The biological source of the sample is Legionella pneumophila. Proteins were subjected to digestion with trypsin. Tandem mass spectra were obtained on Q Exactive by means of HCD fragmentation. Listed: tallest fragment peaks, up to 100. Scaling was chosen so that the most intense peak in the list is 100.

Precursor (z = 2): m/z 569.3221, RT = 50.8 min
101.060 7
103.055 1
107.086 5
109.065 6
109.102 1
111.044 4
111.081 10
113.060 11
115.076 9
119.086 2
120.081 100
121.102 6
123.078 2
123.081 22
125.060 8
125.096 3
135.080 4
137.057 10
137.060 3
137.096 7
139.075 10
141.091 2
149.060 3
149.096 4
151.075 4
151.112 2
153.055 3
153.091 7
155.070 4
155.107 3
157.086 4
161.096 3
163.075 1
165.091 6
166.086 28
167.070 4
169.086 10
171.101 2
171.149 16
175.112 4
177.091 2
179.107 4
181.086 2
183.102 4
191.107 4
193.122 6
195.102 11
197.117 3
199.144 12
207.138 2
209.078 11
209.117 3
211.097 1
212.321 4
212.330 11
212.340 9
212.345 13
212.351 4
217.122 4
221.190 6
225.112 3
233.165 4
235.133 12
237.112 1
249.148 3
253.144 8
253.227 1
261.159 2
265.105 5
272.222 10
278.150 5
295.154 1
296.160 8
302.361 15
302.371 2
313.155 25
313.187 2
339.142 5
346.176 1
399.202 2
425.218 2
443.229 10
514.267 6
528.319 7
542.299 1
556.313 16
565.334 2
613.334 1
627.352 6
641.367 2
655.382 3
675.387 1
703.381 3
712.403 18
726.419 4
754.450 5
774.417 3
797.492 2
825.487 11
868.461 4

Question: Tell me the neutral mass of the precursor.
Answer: In daltons, 1136.630, from (m/z − 1.00728) × 2.

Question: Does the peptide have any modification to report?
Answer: None to report.

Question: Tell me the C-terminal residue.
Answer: The residue is phenylalanine (F).

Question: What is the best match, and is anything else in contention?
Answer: VVAPPTFIFF (99%)

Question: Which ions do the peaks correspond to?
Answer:
120.081 → Imm-F
166.086 → y1
171.149 → a2
199.144 → b2
278.150 → internal PPT-H2O
296.160 → internal PPT
313.155 → y2
346.176 → internal PTF
443.229 → internal PPTF
556.313 → internal PPTFI
565.334 → b6
703.381 → internal PPTFIF
712.403 → b7
797.492 → a8
825.487 → b8
868.461 → y7

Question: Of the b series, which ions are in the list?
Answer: b2, b6, b7 and b8.